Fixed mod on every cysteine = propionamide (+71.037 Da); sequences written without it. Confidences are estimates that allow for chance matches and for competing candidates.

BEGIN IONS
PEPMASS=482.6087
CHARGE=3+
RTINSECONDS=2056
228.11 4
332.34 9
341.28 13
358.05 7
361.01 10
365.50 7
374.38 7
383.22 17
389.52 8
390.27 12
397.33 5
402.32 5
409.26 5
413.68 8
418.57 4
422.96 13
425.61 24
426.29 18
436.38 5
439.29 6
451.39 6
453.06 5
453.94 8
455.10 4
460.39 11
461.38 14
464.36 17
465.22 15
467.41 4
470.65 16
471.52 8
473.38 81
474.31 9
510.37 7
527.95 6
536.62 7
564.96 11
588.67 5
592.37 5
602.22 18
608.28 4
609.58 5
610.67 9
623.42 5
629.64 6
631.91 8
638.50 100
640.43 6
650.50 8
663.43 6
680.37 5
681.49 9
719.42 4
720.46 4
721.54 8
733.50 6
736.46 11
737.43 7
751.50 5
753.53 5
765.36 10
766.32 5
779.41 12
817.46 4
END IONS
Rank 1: GLSRPVAYDIVQK
ID confidence: near certain
PTMs: none
Formula: C65H108N18O19
Mass error: +0.3 ppm
Cleavages seen: 4 of 12
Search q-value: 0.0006
Precursor neutral mass: 1444.804 Da
Order not shown by the fragments: G1-L2, S3-A7, D9-Q12
Annotated peaks:
332.34,b7-H2O++
341.28,b7++
383.22,y6++
422.96,b8++
426.29,y11+++
602.22,y5
638.50,y11++
650.50,b12++
681.49,b7
765.36,y6
766.32,y6 M+1

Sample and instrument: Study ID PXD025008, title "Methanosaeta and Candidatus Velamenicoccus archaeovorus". The sample: run type: fraction series; organism: Methanosaeta and Candidatus Velamenicoccus archaeovorus (enrichment culture); material: cells; medium: methanogenic medium with limonene as carbon source; fraction: gel slice 02. The proteins had been digested by trypsin. Measured on LTQ Orbitrap Velos (CID). Fragments were measured at unit resolution, so match them within 0.5 m/z.